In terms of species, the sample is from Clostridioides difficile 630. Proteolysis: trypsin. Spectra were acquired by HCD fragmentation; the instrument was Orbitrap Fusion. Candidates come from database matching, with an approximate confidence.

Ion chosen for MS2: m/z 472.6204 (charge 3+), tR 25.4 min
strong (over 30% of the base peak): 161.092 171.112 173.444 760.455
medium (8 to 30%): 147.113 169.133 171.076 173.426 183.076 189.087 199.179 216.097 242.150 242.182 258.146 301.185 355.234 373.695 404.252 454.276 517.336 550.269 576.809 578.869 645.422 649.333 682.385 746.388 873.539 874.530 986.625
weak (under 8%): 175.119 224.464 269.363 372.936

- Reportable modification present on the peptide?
  No, there is none to report.

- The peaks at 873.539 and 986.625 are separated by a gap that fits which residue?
  A residue mass of 113.084, that of leucine or isoleucine (L/I), matches the observed gap of 113.086.

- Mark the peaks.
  [(147.113, "y(1) +K"), (404.252, "y(3) +KE"), (517.336, "y(4) +L"), (645.422, "y(5) +K"), (760.455, "y(6) +D"), (873.539, "y(7) +I"), (986.625, "y(8) +I"), (578.869, "y(10)^2+ +GI"), (189.087, "b(2) +TS"), (258.146, "y(2)-H2O"), (171.076, "b(2)-H2O"), (161.092, "a(2)"), (216.097, "internal SAG"), (242.150, "internal AGI"), (355.234, "internal AGII")]

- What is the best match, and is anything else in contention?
  TSAGIIIDKLKEK
Assignment confidence: 99%

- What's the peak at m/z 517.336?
  Ion: y(4). m/z: 517.336. Corresponds to the last 4 residues (LKEK), charge 1+.

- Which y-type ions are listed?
  y1, y3, y4, y5, y6, y7, y8 and y10.

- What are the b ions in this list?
  b2.

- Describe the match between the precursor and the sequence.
  Theory gives m/z 472.6205; the error is then -0.1 ppm.